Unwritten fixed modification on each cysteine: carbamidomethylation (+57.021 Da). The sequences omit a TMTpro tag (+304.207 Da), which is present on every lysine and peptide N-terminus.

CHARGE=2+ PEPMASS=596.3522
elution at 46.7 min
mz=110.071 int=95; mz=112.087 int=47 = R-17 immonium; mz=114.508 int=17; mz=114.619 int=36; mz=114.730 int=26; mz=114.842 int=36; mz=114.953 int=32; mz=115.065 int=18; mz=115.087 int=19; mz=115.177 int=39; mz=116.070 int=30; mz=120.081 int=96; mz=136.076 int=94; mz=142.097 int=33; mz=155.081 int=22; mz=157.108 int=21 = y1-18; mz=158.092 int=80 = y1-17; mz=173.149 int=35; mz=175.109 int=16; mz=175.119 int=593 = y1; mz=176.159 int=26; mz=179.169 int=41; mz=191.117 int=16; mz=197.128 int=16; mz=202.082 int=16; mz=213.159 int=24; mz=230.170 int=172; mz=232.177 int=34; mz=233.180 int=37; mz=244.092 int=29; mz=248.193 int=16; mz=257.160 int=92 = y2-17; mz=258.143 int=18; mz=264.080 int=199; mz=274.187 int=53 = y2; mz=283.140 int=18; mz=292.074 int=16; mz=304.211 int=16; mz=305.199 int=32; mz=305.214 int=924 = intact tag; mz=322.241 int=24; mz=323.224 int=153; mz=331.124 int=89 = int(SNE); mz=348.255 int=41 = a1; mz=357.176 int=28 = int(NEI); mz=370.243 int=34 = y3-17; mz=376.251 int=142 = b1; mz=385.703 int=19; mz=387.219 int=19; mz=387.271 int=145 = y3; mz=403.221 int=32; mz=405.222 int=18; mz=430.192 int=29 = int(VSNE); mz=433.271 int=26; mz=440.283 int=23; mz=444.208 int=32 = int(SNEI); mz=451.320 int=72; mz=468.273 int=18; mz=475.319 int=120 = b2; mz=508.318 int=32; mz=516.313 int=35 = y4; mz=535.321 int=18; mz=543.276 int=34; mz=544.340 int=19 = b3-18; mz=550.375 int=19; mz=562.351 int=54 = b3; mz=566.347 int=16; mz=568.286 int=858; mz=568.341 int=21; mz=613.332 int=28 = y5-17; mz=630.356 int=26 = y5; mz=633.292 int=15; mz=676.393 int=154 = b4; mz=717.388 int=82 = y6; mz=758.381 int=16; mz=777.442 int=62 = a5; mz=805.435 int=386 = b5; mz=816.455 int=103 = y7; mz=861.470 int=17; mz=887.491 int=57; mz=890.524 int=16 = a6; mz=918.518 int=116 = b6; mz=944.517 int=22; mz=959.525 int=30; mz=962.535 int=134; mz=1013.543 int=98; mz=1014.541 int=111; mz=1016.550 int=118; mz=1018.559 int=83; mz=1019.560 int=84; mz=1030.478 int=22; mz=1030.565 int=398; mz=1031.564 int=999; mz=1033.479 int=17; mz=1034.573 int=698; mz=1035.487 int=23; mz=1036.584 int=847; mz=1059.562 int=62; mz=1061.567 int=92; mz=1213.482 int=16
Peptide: AVSNEIVR
Confidence: secure
Molecular formula: C45[13C]7H91N13[15N]2O16; Precursor mass error: -3.8 ppm; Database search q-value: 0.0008; Taxon: Homo sapiens; Observed mass: 1190.690 Da

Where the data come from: The biological material was derived from Homo sapiens. Digestion: trypsin. The measurements used Orbitrap Exploris 480 as the mass spectrometer and HCD for fragmentation.